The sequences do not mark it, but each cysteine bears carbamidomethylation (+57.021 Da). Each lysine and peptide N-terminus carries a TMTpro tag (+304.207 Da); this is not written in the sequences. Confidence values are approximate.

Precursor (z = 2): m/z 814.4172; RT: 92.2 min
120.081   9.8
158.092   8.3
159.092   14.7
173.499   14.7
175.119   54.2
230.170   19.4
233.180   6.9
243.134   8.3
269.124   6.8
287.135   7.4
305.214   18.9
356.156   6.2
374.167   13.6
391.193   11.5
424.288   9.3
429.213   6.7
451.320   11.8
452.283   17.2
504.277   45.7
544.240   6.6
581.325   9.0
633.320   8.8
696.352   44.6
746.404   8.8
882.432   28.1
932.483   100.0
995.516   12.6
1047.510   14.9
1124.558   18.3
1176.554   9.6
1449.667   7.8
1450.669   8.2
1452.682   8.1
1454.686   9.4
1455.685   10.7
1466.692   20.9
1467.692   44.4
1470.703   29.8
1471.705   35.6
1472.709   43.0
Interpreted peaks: 175.119 -> y1+ +R; 391.193 -> y3+ +SE; 504.277 -> y4+ +I; 633.320 -> y5+ +E; 746.404 -> y6+ +L; 932.483 -> y7+ +W; 1047.510 -> y8+ +D; 1176.554 -> y9+ +E; 452.283 -> b1+ +F; 581.325 -> b2+ +E; 696.352 -> b3+ +D; 882.432 -> b4+ +W; 995.516 -> b5+ +L; 1124.558 -> b6+ +E; 158.092 -> y1-NH3+; 287.135 -> y2-NH3+; 374.167 -> y3-NH3+; 424.288 -> a1+; 243.134 -> int(LE); 429.213 -> int(WLE); 544.240 -> int(EDWL); 120.081 -> imm(F); 159.092 -> imm(W); 305.214 -> intact tag
Putative peptide: FEDWLEISER (confidence 99%)
Molecular formula: C68[13C]7H111N15[15N]2O23
Monoisotopic mass: 1626.8214 Da
Backbone bonds with an ion: 8 of 9
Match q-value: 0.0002
Neutral mass: 1626.820 Da

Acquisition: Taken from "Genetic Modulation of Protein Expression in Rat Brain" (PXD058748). Sample from Rattus norvegicus. Conditions of this sample: material: whole brain. Peptides were produced with trypsin as the protease. Fragment spectra were generated by HCD and measured on Orbitrap Fusion.